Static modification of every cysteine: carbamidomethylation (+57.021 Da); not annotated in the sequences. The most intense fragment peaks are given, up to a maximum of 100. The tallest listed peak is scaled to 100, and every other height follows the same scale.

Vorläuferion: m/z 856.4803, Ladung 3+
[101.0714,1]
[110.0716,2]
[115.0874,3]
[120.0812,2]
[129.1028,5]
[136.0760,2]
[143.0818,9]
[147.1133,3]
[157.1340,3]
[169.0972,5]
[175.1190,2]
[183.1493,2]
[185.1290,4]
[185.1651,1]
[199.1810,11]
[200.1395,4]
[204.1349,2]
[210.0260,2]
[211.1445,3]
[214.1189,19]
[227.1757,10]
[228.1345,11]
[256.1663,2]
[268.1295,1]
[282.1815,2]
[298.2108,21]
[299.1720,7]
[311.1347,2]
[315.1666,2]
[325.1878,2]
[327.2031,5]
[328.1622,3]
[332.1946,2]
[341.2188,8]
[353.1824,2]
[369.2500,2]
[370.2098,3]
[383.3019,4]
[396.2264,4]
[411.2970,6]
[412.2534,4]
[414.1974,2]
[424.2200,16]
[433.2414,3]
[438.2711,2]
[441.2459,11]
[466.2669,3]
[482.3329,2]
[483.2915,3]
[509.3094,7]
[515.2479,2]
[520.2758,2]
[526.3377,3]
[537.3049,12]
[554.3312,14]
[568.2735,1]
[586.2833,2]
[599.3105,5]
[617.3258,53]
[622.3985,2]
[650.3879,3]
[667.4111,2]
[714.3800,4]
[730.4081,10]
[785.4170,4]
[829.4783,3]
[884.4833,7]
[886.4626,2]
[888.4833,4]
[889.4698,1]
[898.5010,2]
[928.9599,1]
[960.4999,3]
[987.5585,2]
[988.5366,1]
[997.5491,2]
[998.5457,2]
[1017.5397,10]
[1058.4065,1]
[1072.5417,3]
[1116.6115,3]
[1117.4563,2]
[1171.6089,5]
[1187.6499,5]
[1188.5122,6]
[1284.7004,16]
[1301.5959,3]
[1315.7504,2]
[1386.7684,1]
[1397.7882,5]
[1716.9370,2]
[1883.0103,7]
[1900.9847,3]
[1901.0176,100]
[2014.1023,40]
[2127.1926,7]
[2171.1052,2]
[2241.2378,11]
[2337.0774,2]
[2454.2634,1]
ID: AAALNIIPSTTGAAKAVGMVIPSTQGK
Conf.: 99%
Competing matches: none
Formula: C112H195N31O35S | Order taken from the database: P8-S9, T10-A13, G18-M19
Peak annotations: 101.07: Imm-Q; 115.09: a2; 129.10: y1-H2O; 143.08: b2; 147.11: y1; 157.13: int(AL-CO); 183.15: int(IP-CO); 185.13: int(AL); 199.18: int(II-CO); 200.14: int(AK); 204.13: y2; 211.14: int(IP); 214.12: b3; 227.18: int(II); 228.13: int(LN); 256.17: int(AAL); 299.17: int(ALN); 315.17: y3-NH3; 327.20: b4; 332.19: y3; 341.22: int(LNI); 370.21: int(AALN); 412.25: int(ALNI); 414.20: int(PSTQ); 424.22: b5-NH3; 433.24: y4; 438.27: int(NIIP); 441.25: b5; 515.25: int(PSTTGA); 520.28: y5; 526.34: a6; 537.30: b6-NH3; 554.33: b6; 599.31: y6-H2O; 617.33: y6; 650.39: b7-NH3; 667.41: b7; 730.41: y7; 829.48: y8; 998.55: y21-H2O 2+; 1017.54: y10; 1116.61: y11; 1187.65: y12; 1315.75: y13; 1386.77: y14; 1716.94: y18; 1883.01: y20-H2O; 1901.02: y20; 2014.10: y21; 2127.19: y22; 2241.24: y23

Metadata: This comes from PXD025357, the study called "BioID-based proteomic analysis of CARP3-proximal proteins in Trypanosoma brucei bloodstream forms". The sample was sourced from Trypanosoma brucei. Experimental condition: material: cells; time: bloodstream form. Peptides were produced with trypsin as the protease. The instrument was Q Exactive. Note that fragments of known charge are reported as if singly charged.